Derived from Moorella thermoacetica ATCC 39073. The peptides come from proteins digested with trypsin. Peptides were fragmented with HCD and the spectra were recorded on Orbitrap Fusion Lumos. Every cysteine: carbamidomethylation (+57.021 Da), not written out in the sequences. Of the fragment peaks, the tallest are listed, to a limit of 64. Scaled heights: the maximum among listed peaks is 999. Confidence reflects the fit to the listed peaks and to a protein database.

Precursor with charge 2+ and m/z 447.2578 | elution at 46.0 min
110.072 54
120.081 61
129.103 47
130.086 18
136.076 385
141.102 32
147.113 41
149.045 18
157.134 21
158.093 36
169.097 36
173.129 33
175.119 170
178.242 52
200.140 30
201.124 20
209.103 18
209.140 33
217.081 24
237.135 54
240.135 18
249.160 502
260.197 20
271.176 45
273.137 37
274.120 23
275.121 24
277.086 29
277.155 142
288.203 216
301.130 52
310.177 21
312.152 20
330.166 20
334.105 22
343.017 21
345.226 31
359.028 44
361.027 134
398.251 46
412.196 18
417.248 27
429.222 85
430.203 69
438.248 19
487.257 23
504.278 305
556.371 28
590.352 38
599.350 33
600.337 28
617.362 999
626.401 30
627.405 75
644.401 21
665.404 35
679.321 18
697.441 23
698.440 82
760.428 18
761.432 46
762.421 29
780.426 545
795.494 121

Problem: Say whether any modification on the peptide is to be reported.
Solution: Nope.

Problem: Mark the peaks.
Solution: 617.362 -> y5 | 780.426 -> y6 | 249.160 -> a2 | 136.076 -> imm. Y | 504.278 -> y4 | 288.203 -> y2 | 175.119 -> y1 | 277.155 -> b2 | 271.176 -> y2-NH3 | 158.093 -> y1-NH3 | 599.350 -> y5-H2O | 173.129 -> internal LS-CO | 762.421 -> y6-H2O | 600.337 -> y5-NH3 | 417.248 -> y3 | 217.081 -> internal SE | 487.257 -> y4-NH3 | 330.166 -> internal LSE | 201.124 -> internal LS

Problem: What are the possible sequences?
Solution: {"IYLSEIR": 0.99}

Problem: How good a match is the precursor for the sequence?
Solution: From the calculated m/z, 447.2582, an error of -0.9 ppm follows.

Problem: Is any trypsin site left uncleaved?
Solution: Zero.

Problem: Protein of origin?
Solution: Methyl-accepting chemotaxis sensory transducer (Moth_0572, Q2RKY7), residues 112 to 118.